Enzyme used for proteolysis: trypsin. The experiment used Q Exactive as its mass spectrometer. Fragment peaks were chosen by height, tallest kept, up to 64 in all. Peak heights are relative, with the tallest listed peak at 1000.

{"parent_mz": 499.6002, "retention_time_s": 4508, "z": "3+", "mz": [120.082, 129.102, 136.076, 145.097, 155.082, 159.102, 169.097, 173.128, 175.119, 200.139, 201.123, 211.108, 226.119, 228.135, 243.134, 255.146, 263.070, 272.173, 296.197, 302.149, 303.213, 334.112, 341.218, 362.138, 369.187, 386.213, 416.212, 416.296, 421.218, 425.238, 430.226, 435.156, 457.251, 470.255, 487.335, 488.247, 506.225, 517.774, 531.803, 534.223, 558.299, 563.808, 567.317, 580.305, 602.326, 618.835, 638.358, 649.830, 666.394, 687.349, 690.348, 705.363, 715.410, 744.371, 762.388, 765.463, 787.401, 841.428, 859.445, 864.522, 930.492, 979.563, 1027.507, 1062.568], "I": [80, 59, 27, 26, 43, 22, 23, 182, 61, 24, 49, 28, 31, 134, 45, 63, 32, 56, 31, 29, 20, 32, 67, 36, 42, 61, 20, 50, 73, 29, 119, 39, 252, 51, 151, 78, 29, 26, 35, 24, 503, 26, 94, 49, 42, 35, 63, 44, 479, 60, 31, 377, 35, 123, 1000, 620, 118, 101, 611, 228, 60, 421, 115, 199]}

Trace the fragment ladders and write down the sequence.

The precursor ion (m/z 499.6002, charge 3+) has a neutral mass of 1495.779 Da.

y ladder from the C-terminus, baseline water + proton = 19.018:
y1 175.119: +156.101 = R
y2 272.173: +97.054 = P
y3 386.213: +114.040 = N
y4 457.251: +71.038 = A
y5 558.299: +101.048 = T
y6 705.363: +147.064 = F
y7 762.388: +57.025 = G
y8 859.445: +97.057 = P
y9 930.492: +71.047 = A
Subtract the last y ion from the whole peptide (MH+): 566.29 = a gap of unknown composition

In the b series, reading runs from the N-terminus and begins at a proton (1.007):
b2 228.135: +227.128 = a gap (could be A + R, or L/I + N, or Q + V, in either order)
b3 341.218: +113.083 = L/I
b4 470.255: +129.037 = E
b5 567.317: +97.062 = P
b6 638.358: +71.041 = A

What the steps support is <gap 227.128>LEPAPGFTANPR; they leave the rest open. Any L could be I.

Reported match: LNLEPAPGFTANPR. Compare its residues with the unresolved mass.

227.128: LN, 227.127 by calculation
The whole peptide comes to 1495.778 Da, against 1495.779 measured.

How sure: almost certain
Fragment annotation:
  175.119 y1
  272.173 y2
  386.213 y3
  457.251 y4
  558.299 y5
  705.363 y6
  762.388 y7
  859.445 y8
  430.226 y8++
  930.492 y9
  228.135 b2
  341.218 b3
  470.255 b4
  567.317 b5
  638.358 b6
  255.146 y2-NH3
  369.187 y3-NH3
  687.349 y6-H2O
  744.371 y7-H2O
  841.428 y8-H2O
  421.218 y8-H2O++
  211.108 b2-NH3
  200.139 a2
  155.082 internal PG
  169.097 internal PA
  226.119 internal APG
  243.134 internal LE
  302.149 internal PGF
  120.082 imm. F